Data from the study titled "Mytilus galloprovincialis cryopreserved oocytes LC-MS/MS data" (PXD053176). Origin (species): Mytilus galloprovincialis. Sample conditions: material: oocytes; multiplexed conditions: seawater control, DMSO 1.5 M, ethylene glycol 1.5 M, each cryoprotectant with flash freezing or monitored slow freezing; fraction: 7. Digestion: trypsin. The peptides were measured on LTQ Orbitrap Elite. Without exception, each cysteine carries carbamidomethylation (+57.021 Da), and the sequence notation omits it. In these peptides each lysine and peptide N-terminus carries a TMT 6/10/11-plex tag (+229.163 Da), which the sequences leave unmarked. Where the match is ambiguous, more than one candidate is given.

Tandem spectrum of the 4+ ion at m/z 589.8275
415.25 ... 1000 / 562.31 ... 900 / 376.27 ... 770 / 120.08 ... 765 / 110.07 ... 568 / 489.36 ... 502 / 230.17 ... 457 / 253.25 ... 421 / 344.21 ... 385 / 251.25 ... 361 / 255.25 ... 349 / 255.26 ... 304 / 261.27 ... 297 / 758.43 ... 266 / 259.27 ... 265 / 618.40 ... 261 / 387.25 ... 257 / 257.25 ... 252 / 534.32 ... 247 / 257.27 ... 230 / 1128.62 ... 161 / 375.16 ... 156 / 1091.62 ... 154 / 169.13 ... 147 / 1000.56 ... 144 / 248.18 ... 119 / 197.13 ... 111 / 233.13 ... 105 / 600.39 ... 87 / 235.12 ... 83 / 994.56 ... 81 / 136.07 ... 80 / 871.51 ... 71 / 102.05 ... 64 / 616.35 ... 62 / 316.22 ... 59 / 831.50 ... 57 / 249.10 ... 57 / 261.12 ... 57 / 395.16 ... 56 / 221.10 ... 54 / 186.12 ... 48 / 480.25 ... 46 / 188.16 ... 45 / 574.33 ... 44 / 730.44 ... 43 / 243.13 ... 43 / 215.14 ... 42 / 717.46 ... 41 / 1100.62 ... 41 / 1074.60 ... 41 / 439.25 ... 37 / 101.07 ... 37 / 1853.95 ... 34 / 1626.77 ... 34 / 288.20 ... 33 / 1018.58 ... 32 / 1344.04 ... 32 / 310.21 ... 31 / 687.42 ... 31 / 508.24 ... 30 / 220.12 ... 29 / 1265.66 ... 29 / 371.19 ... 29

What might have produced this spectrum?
{"NAFPVIEQHPYNVEIK": "high"}

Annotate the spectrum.
101.07 → Q immonium
102.05 → E immonium
110.07 → H immonium
120.08 → F immonium
136.07 → Y immonium
169.13 → int. PV-CO
197.13 → int. PV
215.14 → int. IE-CO
230.17 → whole tag
233.13 → int. PY-CO
235.12 → int. HP
243.13 → int. IE
261.12 → int. PY
310.21 → int. PVI
316.22 → a1
344.21 → b1
371.19 → int. IEQ
375.16 → int. PYN
376.27 → y1
387.25 → a2
395.16 → int. EQH
415.25 → b2
439.25 → int. PVIE
489.36 → y2
508.24 → int. IEQH
534.32 → a3
562.31 → b3
600.39 → y3-H2O
618.40 → y3
717.46 → y4
730.44 → a5
758.43 → b5
831.50 → y5
871.51 → b6
994.56 → y6
1000.56 → b7
1074.60 → y7-NH3
1091.62 → y7
1100.62 → a8
1128.62 → b8
1265.66 → b9

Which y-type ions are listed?
y1, y2, y3, y4, y5, y6 and y7.

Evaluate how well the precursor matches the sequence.
That is an error of -7.8 ppm, since the calculated m/z is 589.8321.

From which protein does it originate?
Vitellogenin (MGAL_10B083961, A0A8B6F3S5), residues 1261 to 1276.

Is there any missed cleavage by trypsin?
None.